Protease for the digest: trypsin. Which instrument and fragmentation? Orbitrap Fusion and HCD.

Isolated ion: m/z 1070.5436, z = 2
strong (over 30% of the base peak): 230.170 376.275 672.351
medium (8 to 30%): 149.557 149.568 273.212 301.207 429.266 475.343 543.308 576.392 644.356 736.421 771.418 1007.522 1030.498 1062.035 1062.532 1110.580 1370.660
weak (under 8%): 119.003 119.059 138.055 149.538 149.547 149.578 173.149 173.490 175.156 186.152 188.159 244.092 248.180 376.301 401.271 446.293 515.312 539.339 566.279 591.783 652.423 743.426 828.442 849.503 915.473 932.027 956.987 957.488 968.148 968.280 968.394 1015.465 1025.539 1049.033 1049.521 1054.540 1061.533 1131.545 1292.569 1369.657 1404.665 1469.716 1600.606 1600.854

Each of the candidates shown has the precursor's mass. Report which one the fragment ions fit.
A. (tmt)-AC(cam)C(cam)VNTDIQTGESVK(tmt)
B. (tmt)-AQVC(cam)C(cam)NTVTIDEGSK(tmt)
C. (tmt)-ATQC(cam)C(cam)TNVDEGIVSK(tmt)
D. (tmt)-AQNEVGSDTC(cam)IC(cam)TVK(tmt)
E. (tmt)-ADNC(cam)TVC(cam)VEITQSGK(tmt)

D fits best.

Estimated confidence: 99%
Annotation:
230.170 → cleaved tag
376.275 → y1
672.351 → b4
771.418 → b5
301.207 → b1
429.266 → b2
1062.532 → parent-NH3++ iso1
736.421 → y4
1030.498 → b8
644.356 → a4
475.343 → y2
543.308 → b3
273.212 → a1
1062.035 → parent-NH3++
576.392 → y3
1110.580 → y7
1370.660 → y10 iso1
849.503 → y5
401.271 → a2
828.442 → b6
743.426 → a5
1369.657 → y10
1131.545 → b9
515.312 → a3
915.473 → b7
244.092 → int. NE
1061.533 → parent-H2O++
1404.665 → b11